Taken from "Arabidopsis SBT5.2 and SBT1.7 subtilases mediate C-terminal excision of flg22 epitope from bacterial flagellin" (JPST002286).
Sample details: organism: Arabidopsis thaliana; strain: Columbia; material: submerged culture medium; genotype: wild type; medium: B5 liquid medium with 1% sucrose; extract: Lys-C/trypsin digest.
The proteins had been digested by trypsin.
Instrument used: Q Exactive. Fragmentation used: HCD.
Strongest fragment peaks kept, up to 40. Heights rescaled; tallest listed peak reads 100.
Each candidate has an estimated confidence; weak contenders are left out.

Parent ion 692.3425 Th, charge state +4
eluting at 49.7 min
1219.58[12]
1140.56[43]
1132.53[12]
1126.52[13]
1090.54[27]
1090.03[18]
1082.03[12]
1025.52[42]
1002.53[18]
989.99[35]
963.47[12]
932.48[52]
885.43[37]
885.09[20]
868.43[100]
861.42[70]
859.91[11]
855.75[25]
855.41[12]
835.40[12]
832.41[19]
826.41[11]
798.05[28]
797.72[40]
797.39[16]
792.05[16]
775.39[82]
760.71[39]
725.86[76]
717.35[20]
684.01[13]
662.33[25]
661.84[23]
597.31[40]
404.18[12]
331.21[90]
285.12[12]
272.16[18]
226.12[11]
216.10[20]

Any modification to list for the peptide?
Modifications to report: none.

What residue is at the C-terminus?
R, that is, arginine.

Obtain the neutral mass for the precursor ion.
2765.341 Da, where the mass equals 4 times (m/z − 1.00728).

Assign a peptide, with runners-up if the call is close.
LASSQTEADKWVQENVQSYRDGVR (0.99)

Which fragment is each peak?
868.43 is y14^2, 331.21 is y3, 775.39 is y13^2, 725.86 is y12^2, 861.42 is y22^3, 932.48 is y15^2, 1140.56 is y19^2, 1025.52 is y17^2, 597.31 is y10^2, 760.71 is y19^3, 885.43 is b16-NH3^2, 989.99 is y16^2, 1090.54 is y18^2 isotope, 885.09 is y23^3, 717.35 is b7, 216.10 is internal-SQ, 832.41 is y21^3, 1090.03 is y18^2, 272.16 is b3, 684.01 is y17^3, 963.47 is y8-NH3, 835.40 is y7-NH3, 404.18 is internal-SSQT, 859.91 is y14-NH3^2

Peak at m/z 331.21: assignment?
The peak at m/z 331.21 comes from y3, that is, the last 3 residues (GVR), charge 1+.